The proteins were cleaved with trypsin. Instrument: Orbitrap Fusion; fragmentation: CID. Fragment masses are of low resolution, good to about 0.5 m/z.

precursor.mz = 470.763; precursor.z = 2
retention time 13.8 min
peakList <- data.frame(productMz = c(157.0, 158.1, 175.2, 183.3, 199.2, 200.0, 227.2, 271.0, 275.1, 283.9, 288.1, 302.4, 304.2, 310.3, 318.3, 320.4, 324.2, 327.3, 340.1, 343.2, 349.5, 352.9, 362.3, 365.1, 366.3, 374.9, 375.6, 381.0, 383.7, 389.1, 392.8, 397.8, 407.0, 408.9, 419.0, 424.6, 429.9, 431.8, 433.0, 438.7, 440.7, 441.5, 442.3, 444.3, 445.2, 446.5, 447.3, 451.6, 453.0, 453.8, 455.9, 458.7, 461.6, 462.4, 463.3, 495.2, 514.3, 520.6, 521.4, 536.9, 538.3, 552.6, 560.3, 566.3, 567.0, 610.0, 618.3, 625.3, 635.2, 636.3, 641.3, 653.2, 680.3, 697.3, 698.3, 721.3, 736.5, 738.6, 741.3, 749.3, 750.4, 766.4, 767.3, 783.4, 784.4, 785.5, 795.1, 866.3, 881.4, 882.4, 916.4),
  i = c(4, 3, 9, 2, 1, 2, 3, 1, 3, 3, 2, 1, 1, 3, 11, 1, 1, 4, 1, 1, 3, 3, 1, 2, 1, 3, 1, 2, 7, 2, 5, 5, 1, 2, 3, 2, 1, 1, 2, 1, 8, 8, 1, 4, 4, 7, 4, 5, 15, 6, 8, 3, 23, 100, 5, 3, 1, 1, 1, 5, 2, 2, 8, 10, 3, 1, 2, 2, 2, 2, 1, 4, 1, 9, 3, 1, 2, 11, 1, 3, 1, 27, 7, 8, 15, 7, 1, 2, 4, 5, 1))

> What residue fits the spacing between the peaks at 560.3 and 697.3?
Gap 137.0: histidine (H), residue mass 137.1.

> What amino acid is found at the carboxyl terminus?
R = arginine.

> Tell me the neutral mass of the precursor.
Neutral mass = 2 × (m/z − 1.00728) = 939.511 Da.

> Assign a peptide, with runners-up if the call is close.
RSHNASLR, near certain, 99%

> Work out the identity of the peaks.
{"175.2": "y1+", "227.2": "b2-NH3+", "318.3": "b6-H2O++", "392.8": "y7++", "461.6": "parent-H2O++", "495.2": "b4+", "560.3": "y5+", "566.3": "b5+", "625.3": "a6+", "635.2": "b6-H2O+", "697.3": "y6+", "698.3": "y6+ isotope", "749.3": "b7-NH3+", "750.4": "b7-NH3+ isotope", "766.4": "b7+", "784.4": "y7+", "785.5": "y7+ isotope"}

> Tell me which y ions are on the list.
y1, y5, y6 and y7.

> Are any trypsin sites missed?
1 (after R1).